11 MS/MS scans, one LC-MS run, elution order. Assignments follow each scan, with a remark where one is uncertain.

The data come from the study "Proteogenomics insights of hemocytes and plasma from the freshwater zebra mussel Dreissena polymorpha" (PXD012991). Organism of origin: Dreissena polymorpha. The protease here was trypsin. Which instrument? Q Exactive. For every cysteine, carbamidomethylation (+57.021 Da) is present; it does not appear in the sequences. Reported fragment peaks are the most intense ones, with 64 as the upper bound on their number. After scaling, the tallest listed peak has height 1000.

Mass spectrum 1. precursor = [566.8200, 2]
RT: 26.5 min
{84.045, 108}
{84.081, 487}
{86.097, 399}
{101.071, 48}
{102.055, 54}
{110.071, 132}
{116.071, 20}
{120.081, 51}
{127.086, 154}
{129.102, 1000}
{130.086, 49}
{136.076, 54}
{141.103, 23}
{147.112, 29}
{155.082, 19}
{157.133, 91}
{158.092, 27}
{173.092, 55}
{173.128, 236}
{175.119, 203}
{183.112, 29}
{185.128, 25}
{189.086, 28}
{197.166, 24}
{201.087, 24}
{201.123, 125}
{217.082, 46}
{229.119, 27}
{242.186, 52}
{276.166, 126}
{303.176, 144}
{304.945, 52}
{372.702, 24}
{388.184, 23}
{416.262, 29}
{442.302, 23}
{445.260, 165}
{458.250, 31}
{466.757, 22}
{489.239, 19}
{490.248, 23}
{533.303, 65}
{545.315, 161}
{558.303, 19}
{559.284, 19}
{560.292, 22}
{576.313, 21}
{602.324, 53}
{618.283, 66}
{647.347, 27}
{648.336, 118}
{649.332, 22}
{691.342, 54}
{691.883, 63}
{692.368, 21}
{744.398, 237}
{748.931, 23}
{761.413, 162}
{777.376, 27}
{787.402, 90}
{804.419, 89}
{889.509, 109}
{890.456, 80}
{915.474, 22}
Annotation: {"84.045": "E-H2O immonium", "84.081": "K-NH3 immonium", "86.097": "L/I immonium", "102.055": "E immonium", "158.092": "y1-NH3", "173.128": "a2", "175.119": "y1", "183.112": "b2-H2O", "201.123": "b2", "276.166": "y2", "388.184": "y3-NH3", "442.302": "b4", "458.250": "y7-NH3^2", "466.757": "y7^2", "558.303": "precursor-NH3^2", "559.284": "y4-NH3", "576.313": "y4", "691.342": "y5", "804.419": "y6"}
Rank 1: SLKLDK(carb)ETR
Chance of being right: 0.70
Not ruled out: SLK(carb)LDKETR, probability 0.05; (carb)-SLKLDKETR, probability 0.05
The fragments leave the site open.

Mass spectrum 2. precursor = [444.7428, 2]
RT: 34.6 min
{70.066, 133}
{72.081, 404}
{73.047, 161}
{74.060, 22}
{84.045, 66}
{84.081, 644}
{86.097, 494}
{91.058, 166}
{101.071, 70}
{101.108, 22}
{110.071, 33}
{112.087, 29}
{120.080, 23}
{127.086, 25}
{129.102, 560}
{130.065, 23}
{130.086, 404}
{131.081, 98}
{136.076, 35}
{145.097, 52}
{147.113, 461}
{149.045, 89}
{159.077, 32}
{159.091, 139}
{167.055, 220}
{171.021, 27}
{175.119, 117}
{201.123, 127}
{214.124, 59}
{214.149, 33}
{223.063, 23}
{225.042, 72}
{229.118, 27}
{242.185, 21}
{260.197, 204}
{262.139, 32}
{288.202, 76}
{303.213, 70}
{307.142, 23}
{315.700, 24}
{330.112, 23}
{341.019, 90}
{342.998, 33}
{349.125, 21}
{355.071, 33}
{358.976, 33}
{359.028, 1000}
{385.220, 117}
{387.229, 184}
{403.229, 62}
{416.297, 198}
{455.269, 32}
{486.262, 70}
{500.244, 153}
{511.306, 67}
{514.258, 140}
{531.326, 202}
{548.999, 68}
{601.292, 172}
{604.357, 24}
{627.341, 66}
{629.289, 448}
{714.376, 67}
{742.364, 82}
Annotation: {"84.045": "E-H2O immonium", "84.081": "K-NH3 immonium", "86.097": "L/I immonium", "101.108": "K immonium", "112.087": "R-NH3 immonium", "129.102": "y1-H2O", "130.086": "y1-NH3", "147.113": "y1", "201.123": "a2", "229.118": "b2", "242.185": "y2-H2O", "260.197": "y2", "385.220": "b3", "387.229": "y6^2", "500.244": "b4", "514.258": "internal-LRDE", "601.292": "a5", "629.289": "b5"}
Rank 1: DLRDELK
Chance of being right: 0.85
Modified residues: none
Matched intensity: 49%

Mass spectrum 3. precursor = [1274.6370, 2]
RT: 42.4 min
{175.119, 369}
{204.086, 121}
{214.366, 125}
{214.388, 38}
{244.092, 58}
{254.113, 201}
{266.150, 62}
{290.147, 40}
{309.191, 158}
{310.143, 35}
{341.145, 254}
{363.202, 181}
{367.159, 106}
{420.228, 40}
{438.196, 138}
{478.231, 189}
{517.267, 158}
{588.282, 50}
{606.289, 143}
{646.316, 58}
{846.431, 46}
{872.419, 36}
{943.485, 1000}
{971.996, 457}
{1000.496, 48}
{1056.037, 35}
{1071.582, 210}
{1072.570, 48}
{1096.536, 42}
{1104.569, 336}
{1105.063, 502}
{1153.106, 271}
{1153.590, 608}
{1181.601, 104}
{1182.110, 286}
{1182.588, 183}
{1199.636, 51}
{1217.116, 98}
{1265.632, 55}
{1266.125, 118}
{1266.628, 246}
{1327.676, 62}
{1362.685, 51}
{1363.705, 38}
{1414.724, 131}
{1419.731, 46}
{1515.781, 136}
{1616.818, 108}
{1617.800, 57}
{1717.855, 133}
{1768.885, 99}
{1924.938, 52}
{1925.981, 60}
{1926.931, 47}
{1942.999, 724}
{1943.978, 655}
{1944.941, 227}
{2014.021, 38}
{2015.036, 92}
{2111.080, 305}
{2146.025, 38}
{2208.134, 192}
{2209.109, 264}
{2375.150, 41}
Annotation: {"175.119": "y1", "244.092": "b3", "266.150": "internal-PPA", "290.147": "y2", "341.145": "b4", "363.202": "internal-PPPA", "438.196": "b5", "517.267": "y4", "588.282": "b7-H2O", "606.289": "b7", "646.316": "y5", "846.431": "y7", "943.485": "y8", "971.996": "y17^2", "1056.037": "y19^2", "1071.582": "y9", "1104.569": "y20^2", "1105.063": "y20^2 M+1", "1153.106": "y21^2", "1181.601": "y22^2", "1182.110": "y22^2 M+1", "1199.636": "y10", "1217.116": "y23^2", "1265.632": "precursor-H2O^2", "1266.125": "precursor-NH3^2", "1266.628": "precursor-NH3^2 M+1", "1327.676": "y11", "1414.724": "y12", "1515.781": "y13", "1616.818": "y14", "1717.855": "y15", "1924.938": "y17-H2O", "1925.981": "y17-NH3", "1942.999": "y17", "2014.021": "y18", "2111.080": "y19", "2146.025": "b21", "2208.134": "y20"}
Rank 1: DAGPPPAPQTTTSQQKPSLENIDR
Chance of being right: 0.75

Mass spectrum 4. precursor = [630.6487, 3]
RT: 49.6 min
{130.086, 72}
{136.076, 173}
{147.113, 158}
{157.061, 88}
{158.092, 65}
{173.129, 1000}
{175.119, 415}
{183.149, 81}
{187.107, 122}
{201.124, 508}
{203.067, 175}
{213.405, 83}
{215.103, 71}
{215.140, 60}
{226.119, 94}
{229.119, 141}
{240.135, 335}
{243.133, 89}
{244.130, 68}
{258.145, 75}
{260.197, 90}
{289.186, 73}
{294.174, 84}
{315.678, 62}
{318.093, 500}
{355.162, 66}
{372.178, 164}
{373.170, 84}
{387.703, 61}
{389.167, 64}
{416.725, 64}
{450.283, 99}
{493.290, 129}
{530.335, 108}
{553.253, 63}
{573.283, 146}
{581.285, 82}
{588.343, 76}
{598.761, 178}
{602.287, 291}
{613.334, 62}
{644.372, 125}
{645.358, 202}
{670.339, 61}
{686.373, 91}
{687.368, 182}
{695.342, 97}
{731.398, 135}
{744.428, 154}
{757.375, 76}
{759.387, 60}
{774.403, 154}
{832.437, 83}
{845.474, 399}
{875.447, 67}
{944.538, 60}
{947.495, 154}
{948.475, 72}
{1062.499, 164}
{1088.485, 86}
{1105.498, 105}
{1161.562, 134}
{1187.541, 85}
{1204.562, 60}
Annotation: {"158.092": "y1-NH3", "173.129": "a2", "175.119": "y1", "187.107": "internal-VD-CO", "201.124": "b2", "215.103": "internal-VD", "215.140": "internal-LE-CO", "229.119": "internal-DI", "240.135": "internal-EK-H2O", "243.133": "internal-LE", "244.130": "internal-KD", "258.145": "internal-EK", "315.678": "y4^2", "355.162": "internal-EKD-H2O", "373.170": "internal-EKD", "387.703": "y6^2", "493.290": "y3", "553.253": "y9^2", "573.283": "b5", "602.287": "b11^2", "670.339": "y5-NH3", "686.373": "b6", "687.368": "y5", "757.375": "y6-NH3", "774.403": "y6", "875.447": "y7", "1088.485": "y9-NH3", "1105.498": "y9", "1187.541": "y10-NH3", "1204.562": "y10"}
Rank 1: SLEKDIVDDTSGHFK(carb)R
Chance of being right: 0.75
Not ruled out: (carb)-SLEKDIVDDTSGHFKR, probability 0.10
The fragments leave the site open.

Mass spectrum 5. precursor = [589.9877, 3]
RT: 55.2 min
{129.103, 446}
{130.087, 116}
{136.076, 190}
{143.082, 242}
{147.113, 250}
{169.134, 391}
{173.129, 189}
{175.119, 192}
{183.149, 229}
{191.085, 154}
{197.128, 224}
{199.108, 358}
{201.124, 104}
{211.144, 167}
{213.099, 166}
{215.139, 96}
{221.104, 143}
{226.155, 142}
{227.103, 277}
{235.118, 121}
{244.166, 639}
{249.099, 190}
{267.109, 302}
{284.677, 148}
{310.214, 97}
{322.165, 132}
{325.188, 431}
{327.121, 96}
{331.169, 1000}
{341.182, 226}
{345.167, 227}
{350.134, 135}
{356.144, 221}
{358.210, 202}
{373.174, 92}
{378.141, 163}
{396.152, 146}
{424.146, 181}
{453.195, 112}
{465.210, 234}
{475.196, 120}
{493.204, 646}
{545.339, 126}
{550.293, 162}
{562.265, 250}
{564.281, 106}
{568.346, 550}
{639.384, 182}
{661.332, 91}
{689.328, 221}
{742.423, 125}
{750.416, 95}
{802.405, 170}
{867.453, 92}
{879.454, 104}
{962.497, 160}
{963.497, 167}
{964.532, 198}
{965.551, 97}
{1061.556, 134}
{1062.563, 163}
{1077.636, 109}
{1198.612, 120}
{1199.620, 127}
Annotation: {"129.103": "y1-H2O", "130.087": "y1-NH3", "147.113": "y1", "226.155": "y2-H2O", "244.166": "y2", "284.677": "y6^2", "325.188": "internal-IPGG", "341.182": "y4-NH3", "358.210": "y4", "465.210": "b4-H2O", "564.281": "b10^2", "568.346": "y6", "639.384": "y7", "963.497": "b9-NH3"}
Rank 1: SFFTAKALNM(ox)AIPGGPK as its M+2 isotope
Chance of being right: 0.70

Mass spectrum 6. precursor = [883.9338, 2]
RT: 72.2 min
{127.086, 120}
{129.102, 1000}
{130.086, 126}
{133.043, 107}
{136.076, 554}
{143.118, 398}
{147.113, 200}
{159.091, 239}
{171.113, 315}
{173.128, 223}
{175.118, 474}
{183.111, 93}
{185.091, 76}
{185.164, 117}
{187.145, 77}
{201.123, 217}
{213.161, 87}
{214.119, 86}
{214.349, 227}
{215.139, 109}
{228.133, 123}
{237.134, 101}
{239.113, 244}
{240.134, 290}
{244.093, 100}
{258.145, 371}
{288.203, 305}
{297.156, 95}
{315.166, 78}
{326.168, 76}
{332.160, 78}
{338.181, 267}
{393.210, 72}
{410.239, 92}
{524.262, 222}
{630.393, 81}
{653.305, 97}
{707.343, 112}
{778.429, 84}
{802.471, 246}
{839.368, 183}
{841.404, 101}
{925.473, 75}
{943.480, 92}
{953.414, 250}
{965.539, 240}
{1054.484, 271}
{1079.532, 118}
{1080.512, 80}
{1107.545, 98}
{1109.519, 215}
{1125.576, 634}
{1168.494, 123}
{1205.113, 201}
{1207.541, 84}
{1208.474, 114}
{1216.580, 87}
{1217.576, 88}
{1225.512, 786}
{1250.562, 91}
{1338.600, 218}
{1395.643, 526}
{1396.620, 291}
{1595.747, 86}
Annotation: {"136.076": "Y immonium", "143.118": "a2", "159.091": "W immonium", "171.113": "b2", "173.128": "internal-LS-CO", "175.118": "y1", "183.111": "internal-LS-H2O", "201.123": "internal-LS", "228.133": "internal-GLG", "240.134": "b3-H2O", "258.145": "b3", "338.181": "y2", "410.239": "b5-H2O", "524.262": "y3", "653.305": "y4", "839.368": "y6", "953.414": "y7", "1168.494": "y9", "1225.512": "y10", "1338.600": "y11", "1395.643": "y12", "1595.747": "y14"}
Rank 1: GLSLGLGNTNGEEWYR as its M+1 isotope
Chance of being right: 0.99
Modified residues: none
Matched intensity: 47%

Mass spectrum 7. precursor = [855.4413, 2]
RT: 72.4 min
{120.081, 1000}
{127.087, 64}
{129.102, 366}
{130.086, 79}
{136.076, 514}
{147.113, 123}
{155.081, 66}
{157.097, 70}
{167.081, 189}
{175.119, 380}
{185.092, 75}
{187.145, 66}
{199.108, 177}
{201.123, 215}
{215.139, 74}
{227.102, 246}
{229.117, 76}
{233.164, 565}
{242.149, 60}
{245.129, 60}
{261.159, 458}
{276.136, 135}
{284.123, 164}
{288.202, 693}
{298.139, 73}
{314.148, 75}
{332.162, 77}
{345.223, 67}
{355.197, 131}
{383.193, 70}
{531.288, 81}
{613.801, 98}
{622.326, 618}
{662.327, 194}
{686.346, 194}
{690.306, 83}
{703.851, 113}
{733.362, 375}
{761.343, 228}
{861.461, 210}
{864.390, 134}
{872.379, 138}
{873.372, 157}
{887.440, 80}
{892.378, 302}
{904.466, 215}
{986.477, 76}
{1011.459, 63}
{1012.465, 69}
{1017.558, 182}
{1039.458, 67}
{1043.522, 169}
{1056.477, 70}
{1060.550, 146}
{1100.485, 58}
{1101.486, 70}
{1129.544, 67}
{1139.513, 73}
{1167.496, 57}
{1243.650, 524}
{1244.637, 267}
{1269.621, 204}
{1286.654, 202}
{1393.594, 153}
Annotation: {"120.081": "F immonium", "136.076": "Y immonium", "175.119": "y1", "233.164": "a2", "261.159": "b2", "284.123": "internal-PEG", "345.223": "y3", "383.193": "internal-PEGV", "531.288": "y5", "662.327": "y6", "733.362": "y7", "887.440": "y8-NH3", "904.466": "y8", "1043.522": "y10-NH3", "1060.550": "y10", "1269.621": "y12-NH3", "1286.654": "y12"}
Rank 1: FLYPEGVK(carb)AMGEAVR
Chance of being right: 0.90
Modified residues: carbamylation on K8
Matched intensity: 40%

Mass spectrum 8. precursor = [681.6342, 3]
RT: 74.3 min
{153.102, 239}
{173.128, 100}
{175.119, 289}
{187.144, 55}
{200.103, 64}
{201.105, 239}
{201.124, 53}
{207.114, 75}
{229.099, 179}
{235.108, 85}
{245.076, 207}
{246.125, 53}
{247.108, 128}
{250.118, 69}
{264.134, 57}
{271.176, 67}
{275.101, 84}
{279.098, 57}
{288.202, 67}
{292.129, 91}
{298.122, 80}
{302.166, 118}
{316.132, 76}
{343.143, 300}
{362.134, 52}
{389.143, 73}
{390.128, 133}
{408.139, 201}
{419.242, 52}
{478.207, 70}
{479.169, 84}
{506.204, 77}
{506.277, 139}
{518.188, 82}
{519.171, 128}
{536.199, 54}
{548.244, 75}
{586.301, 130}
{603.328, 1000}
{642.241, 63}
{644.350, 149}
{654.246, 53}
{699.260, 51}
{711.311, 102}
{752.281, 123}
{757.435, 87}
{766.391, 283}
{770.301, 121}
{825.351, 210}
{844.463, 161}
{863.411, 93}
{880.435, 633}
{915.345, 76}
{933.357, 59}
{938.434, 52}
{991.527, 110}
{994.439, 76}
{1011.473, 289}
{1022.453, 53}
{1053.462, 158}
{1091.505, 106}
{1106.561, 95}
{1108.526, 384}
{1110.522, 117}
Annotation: {"175.119": "y1", "201.105": "internal-PM-CO", "207.114": "internal-YA-CO", "229.099": "internal-PM", "235.108": "internal-YA", "245.076": "internal-DE", "264.134": "a2", "271.176": "y2-NH3", "275.101": "b2-NH3", "279.098": "internal-YD", "288.202": "y2", "292.129": "b2", "298.122": "internal-PSM-H2O", "302.166": "y5^2", "316.132": "internal-PSM", "343.143": "internal-PMN", "389.143": "b3-H2O", "390.128": "b3-NH3", "408.139": "internal-YDE", "419.242": "y3", "506.204": "internal-YPMN", "506.277": "y4", "518.188": "b4-H2O", "519.171": "b4-NH3", "536.199": "b4", "586.301": "y5-NH3", "603.328": "y5", "699.260": "b5", "752.281": "b6-H2O", "766.391": "y6", "770.301": "b6", "863.411": "y7-NH3", "880.435": "y7", "915.345": "b7-H2O", "933.357": "b7", "994.439": "y8-NH3", "1011.473": "y8", "1091.505": "y9-NH3", "1108.526": "y9"}
Rank 1: QYDEYAYPMNYPSMLR as its M+2 isotope
Chance of being right: 0.99
Modified residues: none
Matched intensity: 72%

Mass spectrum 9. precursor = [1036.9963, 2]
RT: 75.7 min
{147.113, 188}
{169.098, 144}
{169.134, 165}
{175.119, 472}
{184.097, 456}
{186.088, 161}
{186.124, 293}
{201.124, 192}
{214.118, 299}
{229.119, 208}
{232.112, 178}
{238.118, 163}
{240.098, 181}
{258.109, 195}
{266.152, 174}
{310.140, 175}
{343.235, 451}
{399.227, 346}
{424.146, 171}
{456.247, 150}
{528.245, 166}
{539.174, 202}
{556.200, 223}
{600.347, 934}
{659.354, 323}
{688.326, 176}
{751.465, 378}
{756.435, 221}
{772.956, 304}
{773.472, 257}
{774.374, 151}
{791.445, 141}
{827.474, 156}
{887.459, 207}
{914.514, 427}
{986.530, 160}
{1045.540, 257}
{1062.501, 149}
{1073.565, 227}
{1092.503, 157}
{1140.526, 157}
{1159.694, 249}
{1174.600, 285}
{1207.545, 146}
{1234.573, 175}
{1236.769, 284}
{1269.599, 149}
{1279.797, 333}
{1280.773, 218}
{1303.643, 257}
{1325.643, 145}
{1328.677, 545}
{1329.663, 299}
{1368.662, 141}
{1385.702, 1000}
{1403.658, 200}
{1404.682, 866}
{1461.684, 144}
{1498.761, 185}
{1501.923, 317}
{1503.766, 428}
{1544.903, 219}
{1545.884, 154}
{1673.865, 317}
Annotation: {"175.119": "y1", "186.088": "b2", "556.200": "b6-H2O", "600.347": "y6", "756.435": "y8", "827.474": "y9", "914.514": "y10", "1045.540": "y11", "1328.677": "y13", "1368.662": "y14-NH3", "1385.702": "y14"}
Rank 1: QGDGTDIGPWMSAGVPGASLR as its M+1 isotope
Chance of being right: 0.99
Modified residues: none
Matched intensity: 26%

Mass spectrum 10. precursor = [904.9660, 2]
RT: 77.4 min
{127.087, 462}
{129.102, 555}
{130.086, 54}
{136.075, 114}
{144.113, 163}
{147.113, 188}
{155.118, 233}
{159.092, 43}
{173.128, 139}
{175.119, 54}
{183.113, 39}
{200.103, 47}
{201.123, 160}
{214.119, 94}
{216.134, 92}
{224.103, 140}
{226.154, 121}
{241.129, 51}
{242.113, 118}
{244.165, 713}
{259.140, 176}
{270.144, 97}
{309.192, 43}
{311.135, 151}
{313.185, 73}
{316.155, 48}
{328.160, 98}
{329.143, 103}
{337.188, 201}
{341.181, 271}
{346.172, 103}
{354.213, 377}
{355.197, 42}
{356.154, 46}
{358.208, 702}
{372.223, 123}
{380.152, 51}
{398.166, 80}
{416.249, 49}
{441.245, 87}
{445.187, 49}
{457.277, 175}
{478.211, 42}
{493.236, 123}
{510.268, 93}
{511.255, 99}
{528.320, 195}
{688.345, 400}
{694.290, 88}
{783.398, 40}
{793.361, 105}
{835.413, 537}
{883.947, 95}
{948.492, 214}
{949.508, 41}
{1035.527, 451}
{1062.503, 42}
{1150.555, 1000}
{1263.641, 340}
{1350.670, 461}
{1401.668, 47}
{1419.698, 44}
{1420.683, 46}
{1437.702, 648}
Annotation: {"129.102": "y1-H2O", "130.086": "y1-NH3", "147.113": "y1", "173.128": "a2", "183.113": "b2-H2O", "201.123": "b2", "214.119": "internal-VN", "226.154": "y2-H2O", "241.129": "internal-SK(carb)-H2O", "244.165": "y2", "259.140": "internal-SK(carb)", "328.160": "internal-SK(carb)S-H2O", "341.181": "y3-NH3", "346.172": "internal-SK(carb)S", "354.213": "b3-H2O", "355.197": "b3-NH3", "358.208": "y3", "372.223": "b3", "441.245": "b4-H2O", "445.187": "internal-CAVN", "457.277": "y4", "478.211": "internal-FCAV", "688.345": "y6", "835.413": "y7", "948.492": "y8", "1035.527": "y9", "1150.555": "y10", "1263.641": "y11", "1350.670": "y12", "1419.698": "y13-H2O", "1420.683": "y13-NH3", "1437.702": "y13"}
Rank 1: ISK(carb)SSIDSLFCAVNPK
Chance of being right: 0.90
Modified residues: carbamylation on K3
Matched intensity: 72%

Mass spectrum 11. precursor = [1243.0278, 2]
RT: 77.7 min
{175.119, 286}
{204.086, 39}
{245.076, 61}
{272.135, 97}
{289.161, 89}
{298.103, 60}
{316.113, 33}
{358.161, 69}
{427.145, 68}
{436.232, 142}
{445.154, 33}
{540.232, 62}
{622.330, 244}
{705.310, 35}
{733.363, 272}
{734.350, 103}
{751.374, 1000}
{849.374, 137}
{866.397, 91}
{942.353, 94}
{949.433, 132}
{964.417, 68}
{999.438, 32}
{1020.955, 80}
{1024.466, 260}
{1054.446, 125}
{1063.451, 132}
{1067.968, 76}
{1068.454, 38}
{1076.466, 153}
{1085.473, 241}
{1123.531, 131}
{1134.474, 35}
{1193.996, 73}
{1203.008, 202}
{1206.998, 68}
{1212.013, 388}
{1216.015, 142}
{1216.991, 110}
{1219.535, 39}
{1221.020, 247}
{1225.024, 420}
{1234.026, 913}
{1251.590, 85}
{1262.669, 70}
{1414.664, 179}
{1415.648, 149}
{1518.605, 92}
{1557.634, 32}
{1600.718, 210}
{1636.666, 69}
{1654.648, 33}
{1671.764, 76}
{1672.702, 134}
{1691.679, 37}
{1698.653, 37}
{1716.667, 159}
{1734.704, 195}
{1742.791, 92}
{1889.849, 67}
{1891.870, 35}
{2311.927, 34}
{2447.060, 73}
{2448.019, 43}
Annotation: -
Rank 1: not identified